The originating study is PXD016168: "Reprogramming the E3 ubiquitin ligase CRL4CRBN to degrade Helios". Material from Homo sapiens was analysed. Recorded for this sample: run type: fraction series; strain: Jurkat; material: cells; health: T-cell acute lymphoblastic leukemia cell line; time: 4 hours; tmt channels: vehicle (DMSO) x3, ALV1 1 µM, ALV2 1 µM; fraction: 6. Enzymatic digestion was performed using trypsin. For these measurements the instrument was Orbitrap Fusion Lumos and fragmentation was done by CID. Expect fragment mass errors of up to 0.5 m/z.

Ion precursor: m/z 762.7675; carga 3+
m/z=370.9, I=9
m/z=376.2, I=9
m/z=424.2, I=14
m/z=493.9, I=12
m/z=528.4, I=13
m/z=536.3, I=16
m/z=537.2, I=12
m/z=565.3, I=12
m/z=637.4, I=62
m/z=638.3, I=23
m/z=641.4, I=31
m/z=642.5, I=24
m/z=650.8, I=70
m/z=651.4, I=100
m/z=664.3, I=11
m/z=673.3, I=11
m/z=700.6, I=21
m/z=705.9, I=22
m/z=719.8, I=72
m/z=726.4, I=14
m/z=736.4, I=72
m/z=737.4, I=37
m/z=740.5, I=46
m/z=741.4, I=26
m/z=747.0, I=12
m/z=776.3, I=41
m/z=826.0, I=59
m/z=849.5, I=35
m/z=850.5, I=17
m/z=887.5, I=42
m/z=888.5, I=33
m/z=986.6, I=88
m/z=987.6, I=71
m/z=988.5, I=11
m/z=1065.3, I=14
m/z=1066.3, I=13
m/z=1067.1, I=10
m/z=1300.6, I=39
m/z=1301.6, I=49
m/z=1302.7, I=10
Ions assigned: 376.2 = y1 +K[+229.1629] | 536.3 = y2 +C[+57.0215] | 637.4 = y3 +T | 736.4 = y4 +V | 849.5 = y5 +L | 1300.6 = y9 | 700.6 = y10++ +V | 528.4 = b3 +[+229.1629]-NIA | 641.4 = b4 +I | 740.5 = b5 +V | 370.9 = b5++ | 887.5 = b6 +F | 719.8 = b11++ | 776.3 = b12++ +L | 493.9 = y6++ or b7++ | 650.8 = y9++ or b10++ | 986.6 = b7 or y6 | 638.3 = y3 isotope | 737.4 = y4 isotope | 741.4 = b5 isotope | 850.5 = y5 isotope
Peptide: [+229.1629]-NIAIVFVPC[+57.0215]GHLVTC[+57.0215]K[+229.1629]
ID confidence: very high, 99%
Modifications: a TMT 6/10/11-plex tag on the N-terminus, carbamidomethylation on C9, carbamidomethylation on C15 and a TMT 6/10/11-plex tag on K16 | Calculated mass: 2285.2794 Da | Precursor mass error: +0.6 ppm | Intensity explained: 61% | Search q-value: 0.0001 | From protein: E3 ubiquitin-protein ligase XIAP (XIAP, P98170) | Location: 457-472 | Species: Homo sapiens | Order not fixed by the main ion series: N1-A3, P8-H11